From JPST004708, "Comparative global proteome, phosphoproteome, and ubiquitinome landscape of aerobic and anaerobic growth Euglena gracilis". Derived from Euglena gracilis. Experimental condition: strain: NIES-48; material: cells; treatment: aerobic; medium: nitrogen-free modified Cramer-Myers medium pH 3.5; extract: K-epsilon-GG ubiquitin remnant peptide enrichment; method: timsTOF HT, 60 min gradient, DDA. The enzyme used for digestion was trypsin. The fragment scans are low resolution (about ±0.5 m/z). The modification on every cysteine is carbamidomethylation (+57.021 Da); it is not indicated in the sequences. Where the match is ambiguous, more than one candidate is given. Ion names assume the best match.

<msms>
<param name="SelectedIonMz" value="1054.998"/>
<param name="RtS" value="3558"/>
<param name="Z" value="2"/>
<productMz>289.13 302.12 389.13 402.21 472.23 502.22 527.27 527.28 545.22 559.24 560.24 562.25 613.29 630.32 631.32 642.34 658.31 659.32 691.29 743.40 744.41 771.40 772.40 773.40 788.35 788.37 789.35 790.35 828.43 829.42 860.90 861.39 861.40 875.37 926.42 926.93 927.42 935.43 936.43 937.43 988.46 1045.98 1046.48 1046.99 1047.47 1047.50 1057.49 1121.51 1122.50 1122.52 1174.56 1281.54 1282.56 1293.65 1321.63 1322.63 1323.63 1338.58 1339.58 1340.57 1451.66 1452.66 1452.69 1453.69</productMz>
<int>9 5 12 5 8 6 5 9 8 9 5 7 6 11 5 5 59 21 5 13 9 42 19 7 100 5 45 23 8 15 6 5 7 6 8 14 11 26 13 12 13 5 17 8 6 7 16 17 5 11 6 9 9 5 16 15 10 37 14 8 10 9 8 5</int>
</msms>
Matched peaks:
289.13	y2
402.21	y3
562.25	y4
691.29	y5
788.35	y6
935.43	y7
1121.51	y8
1281.54	y9
1338.58	y10
1451.66	y11
861.40	y14^2+
926.93	y15^2+
389.13	b3
502.22	b4
559.24	b5
658.31	b6
771.40	b7
828.43	b8
988.46	b9
1174.56	b10
1321.63	b11
545.22	y4-17
630.32	a6
743.40	a7
1293.65	a11
1045.98	prec-18^2+
659.32	b6 M+1
772.40	b7 M+1
936.43	y7 M+1
1122.50	y8 M+1
1322.63	b11 M+1
1339.58	y10 M+1
1452.66	y11 M+1
Peptide call: WAMLGVLGCWFPECINR
Posterior probability: 99%
Modified residues: only the fixed ones
Elemental formula: C96H141N25O23S3
Theoretical neutral mass: 2107.9794 Da
Cleavages seen: 14 of 16
Measured neutral mass: 2107.981 Da
Order taken from the database: W1-A2, N16-R17